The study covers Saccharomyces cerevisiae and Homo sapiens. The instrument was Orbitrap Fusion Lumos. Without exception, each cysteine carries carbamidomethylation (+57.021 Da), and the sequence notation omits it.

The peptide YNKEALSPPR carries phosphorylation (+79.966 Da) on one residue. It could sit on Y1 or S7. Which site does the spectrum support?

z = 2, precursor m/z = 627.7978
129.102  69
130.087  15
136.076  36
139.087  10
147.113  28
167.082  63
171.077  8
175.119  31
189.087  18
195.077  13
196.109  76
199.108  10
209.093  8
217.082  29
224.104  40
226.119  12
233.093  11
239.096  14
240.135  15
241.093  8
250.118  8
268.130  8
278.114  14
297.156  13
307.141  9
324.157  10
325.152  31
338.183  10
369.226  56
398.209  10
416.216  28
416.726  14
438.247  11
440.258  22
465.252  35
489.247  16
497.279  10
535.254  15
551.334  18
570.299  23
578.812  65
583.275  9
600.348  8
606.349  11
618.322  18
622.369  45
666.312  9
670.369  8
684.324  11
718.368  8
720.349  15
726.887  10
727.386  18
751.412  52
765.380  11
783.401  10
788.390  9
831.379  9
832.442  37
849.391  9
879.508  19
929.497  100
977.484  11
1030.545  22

The site turns out to be S7: YNKEALS(ph)PPR. The signal assigned to y8²⁺ at 489.247, b4 at 535.254 and y6 at 720.349 is compatible with S7 and not with Y1.

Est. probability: 99%
Labelled peaks: {"Y immonium": 136.076, "y1": 175.119, "a2": 250.118, "b2": 278.114, "y3": 369.226, "y4-H3PO4": 438.247, "y8-H3PO4²⁺": 440.258, "y8²⁺": 489.247, "y9-H3PO4²⁺": 497.279, "b4": 535.254, "y5-H3PO4": 551.334, "p-H3PO4²⁺": 578.812, "y6-H3PO4": 622.369, "y6": 720.349, "y7-H3PO4": 751.412, "b7-H3PO4": 788.390, "y7-H2O": 831.379, "y7": 849.391, "y8-H3PO4": 879.508, "y8": 977.484}